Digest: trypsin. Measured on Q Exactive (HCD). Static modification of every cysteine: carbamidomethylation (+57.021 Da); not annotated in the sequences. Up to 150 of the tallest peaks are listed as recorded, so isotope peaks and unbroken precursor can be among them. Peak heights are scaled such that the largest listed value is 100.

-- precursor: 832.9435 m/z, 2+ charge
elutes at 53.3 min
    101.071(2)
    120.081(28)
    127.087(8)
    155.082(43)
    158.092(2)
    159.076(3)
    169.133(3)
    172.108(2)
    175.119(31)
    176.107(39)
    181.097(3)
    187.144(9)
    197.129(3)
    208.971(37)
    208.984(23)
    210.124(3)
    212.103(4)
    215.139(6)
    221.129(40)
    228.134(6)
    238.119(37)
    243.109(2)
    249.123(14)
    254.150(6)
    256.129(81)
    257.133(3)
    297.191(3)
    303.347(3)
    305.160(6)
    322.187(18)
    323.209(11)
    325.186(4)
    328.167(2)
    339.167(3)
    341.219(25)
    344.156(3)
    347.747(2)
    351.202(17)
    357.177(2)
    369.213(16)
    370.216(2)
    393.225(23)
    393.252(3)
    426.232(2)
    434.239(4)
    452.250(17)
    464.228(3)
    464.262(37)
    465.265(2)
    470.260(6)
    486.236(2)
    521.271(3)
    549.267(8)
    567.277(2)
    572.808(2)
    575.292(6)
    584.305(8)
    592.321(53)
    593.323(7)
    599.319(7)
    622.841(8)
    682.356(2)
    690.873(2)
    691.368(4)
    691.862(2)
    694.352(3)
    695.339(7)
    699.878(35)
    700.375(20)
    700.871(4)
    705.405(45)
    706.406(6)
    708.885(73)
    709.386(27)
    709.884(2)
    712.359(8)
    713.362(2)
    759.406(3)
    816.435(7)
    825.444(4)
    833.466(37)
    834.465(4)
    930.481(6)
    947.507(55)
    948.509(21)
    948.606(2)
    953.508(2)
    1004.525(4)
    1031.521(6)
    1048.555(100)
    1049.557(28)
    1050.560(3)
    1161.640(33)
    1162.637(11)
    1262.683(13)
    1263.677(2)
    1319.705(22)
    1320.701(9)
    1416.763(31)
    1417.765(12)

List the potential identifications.
FTPGTLTNQIQAAFR
Posterior probability: 99%
Other candidates: none

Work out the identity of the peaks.
1048.555 y9+, 256.129 int(TPG), 708.885 y13++, 947.507 y8+, 592.321 y5+, 705.405 y6+, 155.082 int(PG), 221.129 a2+, 464.262 y4+, 238.119 int(TPG-H2O), 699.878 y13-H2O++, 1161.640 y10+, 1416.763 y13+, 175.119 y1+, 1049.557 y9+ isotope, 120.081 immonium F, 709.386 y13++ isotope, 393.225 y3+, 1319.705 y12+, 948.509 y8+ isotope, 700.375 y13-H2O++ isotope, 322.187 y2+, 369.213 int(PGTL), 249.123 b2+, 1262.683 y11+, 1417.765 y13+ isotope, 1162.637 y10+ isotope, 187.144 int(TL-CO), 1320.701 y12+ isotope, 584.305 int(PGTLTN), 127.087 int(PG-CO), 622.841 y11-H2O++, 593.323 y5+ isotope, 599.319 b6-H2O+, 816.435 y7-NH3+, 1031.521 y9-NH3+, 930.481 y8-NH3+, 470.260 int(PGTLT), 215.139 int(TL), 305.160 y2-NH3+, 575.292 y5-NH3+, 706.406 y6+ isotope, 700.871 y13-H2O++ 2nd isotope, 344.156 int(TNQ), 257.133 int(TPG) isotope, 159.076 int(GT), 1050.560 y9+ 2nd isotope, 759.406 y14++, 197.129 int(TL-H2O), 243.109 int(NQ), 370.216 int(PGTL) isotope, 357.177 int(TPGT), 465.265 y4+ isotope, 486.236 b5-H2O+, 101.071 immonium Q, 1263.677 y11+ isotope, 709.884 y13++ 2nd isotope, 572.808 y10-NH3++, 328.167 b3-H2O+, 158.092 y1-NH3+

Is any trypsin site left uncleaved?
None present.